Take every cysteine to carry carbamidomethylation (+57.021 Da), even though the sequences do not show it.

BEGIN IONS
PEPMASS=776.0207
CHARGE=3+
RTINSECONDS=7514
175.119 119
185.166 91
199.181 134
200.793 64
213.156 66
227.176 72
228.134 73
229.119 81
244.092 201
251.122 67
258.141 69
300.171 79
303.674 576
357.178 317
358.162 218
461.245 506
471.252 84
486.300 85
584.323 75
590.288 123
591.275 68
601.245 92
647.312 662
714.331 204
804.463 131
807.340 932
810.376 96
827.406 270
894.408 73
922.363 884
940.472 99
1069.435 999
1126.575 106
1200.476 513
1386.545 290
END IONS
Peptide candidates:
  LLDELNEIWMFDCGEGTQR: 99%
Calculated mass: 2325.0406 Da; Precursor mass error: -0.1 ppm; Matched intensity: 79%; Bonds covered: 12 of 18; Source protein: Ribonuclease Z (rnz, Q8DT90); Species: Streptococcus mutans; Measured neutral mass: 2325.040 Da
Matched peaks: 1069.435 y9, 807.340 y7, 922.363 y8, 647.312 y6, 1200.476 y10, 461.245 y4, 357.178 int. ELN, 1386.545 y11, 827.406 b7, 358.162 int. LDE, 244.092 int. NE, 199.181 a2, 590.288 y5, 175.119 y1, 1126.575 b9, 810.376 b7-NH3, 229.119 int. LD, 300.171 int. IW, 584.323 b5, 228.134 int. LN, 227.176 b2

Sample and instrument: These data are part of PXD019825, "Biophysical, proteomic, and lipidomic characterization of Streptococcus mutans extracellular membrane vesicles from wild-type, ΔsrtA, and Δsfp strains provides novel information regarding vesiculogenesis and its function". In terms of species, the sample is from Streptococcus mutans serotype C. Experimental condition: material: cytoplasmic membrane; medium: Terleckyj defined medium; genotype: wild type. The enzyme used for digestion was trypsin. Instrument: Q Exactive HF.